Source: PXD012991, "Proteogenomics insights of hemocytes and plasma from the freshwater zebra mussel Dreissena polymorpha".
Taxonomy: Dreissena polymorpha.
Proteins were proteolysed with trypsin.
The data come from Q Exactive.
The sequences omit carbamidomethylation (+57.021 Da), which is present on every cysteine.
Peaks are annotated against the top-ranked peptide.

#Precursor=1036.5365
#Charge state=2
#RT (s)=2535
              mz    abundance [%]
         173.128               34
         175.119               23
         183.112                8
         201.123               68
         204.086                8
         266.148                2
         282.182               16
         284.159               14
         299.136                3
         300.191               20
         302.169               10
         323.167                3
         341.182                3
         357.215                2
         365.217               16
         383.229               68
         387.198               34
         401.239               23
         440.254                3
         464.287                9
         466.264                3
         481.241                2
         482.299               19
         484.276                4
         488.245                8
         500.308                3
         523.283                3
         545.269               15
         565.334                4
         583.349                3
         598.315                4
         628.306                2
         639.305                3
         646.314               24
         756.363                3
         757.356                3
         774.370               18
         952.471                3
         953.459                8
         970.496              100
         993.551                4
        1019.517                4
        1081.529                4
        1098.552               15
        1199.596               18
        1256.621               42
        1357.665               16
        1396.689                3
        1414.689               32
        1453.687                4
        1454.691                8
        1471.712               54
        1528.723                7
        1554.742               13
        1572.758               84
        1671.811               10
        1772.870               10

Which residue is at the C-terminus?
R, arginine.

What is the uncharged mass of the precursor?
The expression (m/z − 1.00728) × 2 evaluates to 2071.058 Da.

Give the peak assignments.
y(1)+ +R: 175.12
y(3)+ +PD: 387.20
y(4)+ +T: 488.25
y(5)+ +G: 545.27
y(6)+ +T: 646.31
y(7)+ +Q: 774.37
y(9)+ +PV: 970.50
y(10)+ +Q: 1098.55
y(11)+ +T: 1199.60
y(12)+ +G: 1256.62
y(13)+ +T: 1357.67
y(14)+ +G: 1414.69
y(15)+ +G: 1471.71
y(16)+ +T: 1572.76
y(18)+ +TV: 1772.87
b(2)+ +TV: 201.12
b(3)+ +V: 300.19
b(4)+ +T: 401.24
b(5)+ +V: 500.31
y(6)-H2O+: 628.31
y(7)-H2O+: 756.36
y(9)-NH3+: 953.46
y(10)-NH3+: 1081.53
y(14)-H2O+: 1396.69
y(15)-NH3+: 1454.69
y(16)-H2O+: 1554.74
b(2)-H2O+: 183.11
b(3)-H2O+: 282.18
b(4)-H2O+: 383.23
b(5)-H2O+: 482.30
b(6)-H2O+: 583.35
a(2)+: 173.13
internal-TVT-H2O: 284.16
internal-TVT: 302.17

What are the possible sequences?
1) TVVTVTGGTGTQPVQTGTPDR [0.99]

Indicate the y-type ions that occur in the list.
y1, y3, y4, y5, y6, y7, y9, y10, y11, y12, y13, y14, y15, y16 and y18.

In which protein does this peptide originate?
Chitin-binding type-2 domain-containing protein (DPMN_064731, A0A9D4CE42), residues 961 to 981.